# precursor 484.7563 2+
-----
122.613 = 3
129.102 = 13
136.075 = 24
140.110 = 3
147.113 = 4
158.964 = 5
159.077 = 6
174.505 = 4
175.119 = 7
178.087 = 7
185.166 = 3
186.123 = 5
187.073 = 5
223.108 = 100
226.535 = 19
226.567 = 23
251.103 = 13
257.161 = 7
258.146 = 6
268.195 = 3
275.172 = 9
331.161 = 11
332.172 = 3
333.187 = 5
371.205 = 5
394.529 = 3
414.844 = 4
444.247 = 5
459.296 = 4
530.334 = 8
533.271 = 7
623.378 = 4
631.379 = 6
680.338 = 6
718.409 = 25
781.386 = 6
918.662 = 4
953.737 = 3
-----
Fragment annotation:
147.11	y1
275.17	y2
459.30	y4
530.33	y5
631.38	y6
718.41	y7
251.10	b2
129.10	y1-H2O
257.16	y2-H2O
258.15	y2-NH3
223.11	a2
331.16	internal STAA
136.08	imm Y
Proposed peptide: SYSTAAIQK [high]
Mass error: +0.6 ppm
Intensity explained: 61%
Neutral mass: 967.498 Da
Residues whose order the peaks leave open: S1-Y2, A6-I7

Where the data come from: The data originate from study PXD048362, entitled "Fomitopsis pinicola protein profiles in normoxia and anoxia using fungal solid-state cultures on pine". The sample was sourced from Fomitopsis pinicola. enzyme=trypsin. Analysis was carried out on Orbitrap Exploris 480.